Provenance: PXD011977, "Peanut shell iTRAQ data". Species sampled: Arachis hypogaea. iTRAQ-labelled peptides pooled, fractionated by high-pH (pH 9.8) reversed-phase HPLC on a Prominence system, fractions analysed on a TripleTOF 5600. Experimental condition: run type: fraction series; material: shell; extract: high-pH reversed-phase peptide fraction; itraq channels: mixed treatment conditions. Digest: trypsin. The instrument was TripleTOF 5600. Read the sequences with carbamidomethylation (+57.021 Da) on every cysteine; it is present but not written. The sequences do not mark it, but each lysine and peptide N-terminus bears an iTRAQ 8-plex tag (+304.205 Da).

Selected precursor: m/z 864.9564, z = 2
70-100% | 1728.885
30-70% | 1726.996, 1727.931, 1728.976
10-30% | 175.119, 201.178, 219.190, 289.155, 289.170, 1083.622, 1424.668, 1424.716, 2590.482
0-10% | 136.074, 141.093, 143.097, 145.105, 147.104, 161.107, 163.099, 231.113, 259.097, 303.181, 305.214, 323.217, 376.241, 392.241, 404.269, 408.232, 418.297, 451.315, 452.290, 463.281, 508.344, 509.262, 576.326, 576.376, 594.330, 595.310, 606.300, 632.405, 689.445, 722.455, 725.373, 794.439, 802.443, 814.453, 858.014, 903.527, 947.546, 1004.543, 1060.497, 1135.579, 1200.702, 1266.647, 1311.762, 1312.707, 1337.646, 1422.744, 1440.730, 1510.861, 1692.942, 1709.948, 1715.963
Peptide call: SAMMTTATILDNR, 90%
Modifications: only the fixed ones
Chemical formula: C64[13C]7H125N20[15N]O24S2
Calculated monoisotopic mass: 1727.8853 Da
Mass error: +7.5 ppm
Intensity explained: 28%
Bonds covered: 7 of 12
Order not fixed by the main ion series: A7-D11
Interpreted peaks:
- y1, 175.119
- cleaved tag, 305.214
- b1, 392.241
- b2, 463.281
- b3, 594.330
- b4, 725.373
- y7, 802.443
- y9, 1004.543
- y10, 1135.579
- y12, 1337.646
- b11-H2O, 1422.744
- b11, 1440.730
- p, 1728.885